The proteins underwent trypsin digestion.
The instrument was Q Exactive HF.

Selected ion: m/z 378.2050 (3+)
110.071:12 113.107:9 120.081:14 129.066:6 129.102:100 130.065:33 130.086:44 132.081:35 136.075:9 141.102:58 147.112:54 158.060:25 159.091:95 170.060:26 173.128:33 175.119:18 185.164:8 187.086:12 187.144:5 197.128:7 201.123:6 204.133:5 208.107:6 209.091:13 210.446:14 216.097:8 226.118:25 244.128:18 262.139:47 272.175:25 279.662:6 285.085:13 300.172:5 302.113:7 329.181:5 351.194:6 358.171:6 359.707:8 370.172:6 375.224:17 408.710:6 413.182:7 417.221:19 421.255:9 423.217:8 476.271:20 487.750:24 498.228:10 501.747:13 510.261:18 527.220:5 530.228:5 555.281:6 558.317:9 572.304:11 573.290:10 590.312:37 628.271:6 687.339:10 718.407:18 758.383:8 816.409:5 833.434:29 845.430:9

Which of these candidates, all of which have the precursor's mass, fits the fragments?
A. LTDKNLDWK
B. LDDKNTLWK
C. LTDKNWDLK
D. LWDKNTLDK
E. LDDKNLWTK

Best fit: D
Matches (b and y ions) = 3 for A, 3 for B, 5 for C, 12 for D and 2 for E.

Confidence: confident, 99%
Explained peaks: 129.10 is y1-H2O | 130.09 is y1-NH3 | 147.11 is y1 | 159.09 is imm W | 216.10 is int NT | 244.13 is y2-H2O | 262.14 is y2 | 272.18 is a2 | 300.17 is b2 | 302.11 is int WD | 329.18 is int NTL | 351.19 is y6-NH3++ | 358.17 is int DKN | 359.71 is y6++ | 375.22 is y3 | 408.71 is y7-NH3++ | 417.22 is y7++ | 476.27 is y4 | 501.75 is y8-NH3++ | 510.26 is y8++ | 572.30 is y5-H2O | 573.29 is y5-NH3 | 590.31 is y5 | 718.41 is y6 | 758.38 is b6 | 816.41 is y7-NH3 | 833.43 is y7